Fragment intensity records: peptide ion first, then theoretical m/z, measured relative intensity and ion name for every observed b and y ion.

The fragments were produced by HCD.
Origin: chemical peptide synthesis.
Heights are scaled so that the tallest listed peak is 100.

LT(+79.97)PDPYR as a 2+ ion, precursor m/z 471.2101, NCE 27
175.119 5 y1
295.105 40 b2
324.161 32 y5^2
435.235 76 y3
507.185 1 b4
550.262 15 y4
647.315 100 y5
828.329 2 y6

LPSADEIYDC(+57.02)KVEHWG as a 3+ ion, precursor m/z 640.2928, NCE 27
211.144 26 b2
262.119 29 y2
298.176 6 b3
399.178 15 y3
458.211 56 y7^2
484.240 6 b5
515.724 3 y8^2
528.220 9 y4
597.256 18 y9^2
613.283 18 b6
627.289 12 y5
653.798 12 y10^2
718.319 9 y11^2
726.367 9 b7
755.383 6 y6
775.833 21 y12^2
811.351 32 y13^2
829.380 26 b14^2
854.867 100 y14^2
903.394 68 y15^2
915.414 9 y7
1004.457 6 b9
1030.441 12 y8
1193.504 15 y9
1306.589 6 y10

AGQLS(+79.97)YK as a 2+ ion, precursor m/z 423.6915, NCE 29
129.066 86 b2
147.113 100 y1
257.124 35 b3
310.176 40 y2
477.174 29 y3
590.259 15 y4
775.339 38 y6

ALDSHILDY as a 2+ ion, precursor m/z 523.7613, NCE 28
182.081 100 y1
185.128 43 b2
297.108 70 y2
300.155 7 b3
410.192 3 y3
433.224 7 b8^2
488.243 7 y8^2
523.276 2 y4
524.246 25 b5
637.330 52 b6
660.335 6 y5
747.367 12 y6
750.414 51 b7
862.394 99 y7
865.441 100 b8
975.478 10 y8

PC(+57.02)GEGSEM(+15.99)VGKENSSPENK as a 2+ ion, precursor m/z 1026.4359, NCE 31
258.091 27 b2
261.156 33 y2
315.112 13 b3
444.155 33 b4
487.251 100 y4
574.283 20 y5
661.315 13 y6
717.251 13 b7
775.358 20 y7
864.286 7 b8
897.894 27 y17^2
904.401 20 y8
953.383 20 b18^2
963.355 27 b9
977.909 27 y18^2
1089.517 47 y10
1148.471 13 b11
1188.585 13 y11
1565.621 13 b15

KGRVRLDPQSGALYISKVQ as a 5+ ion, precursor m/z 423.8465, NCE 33
147.076 17 y1
231.140 1 y4^2
246.145 27 y2
275.840 2 b7^3
287.682 4 y5^2
342.225 1 b3
350.877 4 b9^3
369.213 1 y6^2
374.240 10 y3
379.888 3 b10^3
398.895 4 b11^3
413.256 62 b7^2
422.574 2 b12^3
461.272 66 y4
461.783 4 b8^2
525.812 7 b9^2
569.328 2 b10^2
574.356 22 y5
597.839 54 b11^2
633.357 100 b12^2
689.899 34 b13^2
737.419 3 y6
771.431 1 b14^2
825.505 10 b7